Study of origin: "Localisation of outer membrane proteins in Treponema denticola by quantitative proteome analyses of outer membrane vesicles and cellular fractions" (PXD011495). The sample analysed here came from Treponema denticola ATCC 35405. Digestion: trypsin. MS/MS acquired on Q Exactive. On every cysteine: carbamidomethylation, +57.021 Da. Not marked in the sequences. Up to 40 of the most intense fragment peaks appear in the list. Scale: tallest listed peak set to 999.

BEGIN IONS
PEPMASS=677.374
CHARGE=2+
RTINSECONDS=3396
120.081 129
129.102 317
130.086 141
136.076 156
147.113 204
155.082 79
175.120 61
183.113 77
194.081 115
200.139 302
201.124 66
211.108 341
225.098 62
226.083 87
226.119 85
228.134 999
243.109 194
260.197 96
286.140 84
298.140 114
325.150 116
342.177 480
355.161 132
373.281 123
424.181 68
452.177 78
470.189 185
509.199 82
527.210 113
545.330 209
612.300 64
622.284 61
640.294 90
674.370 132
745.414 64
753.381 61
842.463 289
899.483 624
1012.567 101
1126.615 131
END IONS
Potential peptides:
  VQNIGPAEGDLLK | confident
Mods: none
Molecular formula: C59H100N16O20
Monoisotopic mass: 1352.7300 Da
Explained intensity: 80%
Cleavages seen: 10 of 12
Species: Treponema denticola
Annotation:
ion	m/z
y1-H2O	129.102
y1-NH3	130.086
y1	147.113
internal GP	155.082
a2	200.139
b2-NH3	211.108
internal GPA	226.119
b2	228.134
internal QN	243.109
y2	260.197
internal GDL	286.140
internal PAE	298.140
b3-NH3	325.150
b3	342.177
internal GPAE	355.161
y3	373.281
internal PAEGD	470.189
y5	545.330
y6	674.370
y7	745.414
y8	842.463
y9	899.483
y10	1012.567
y11	1126.615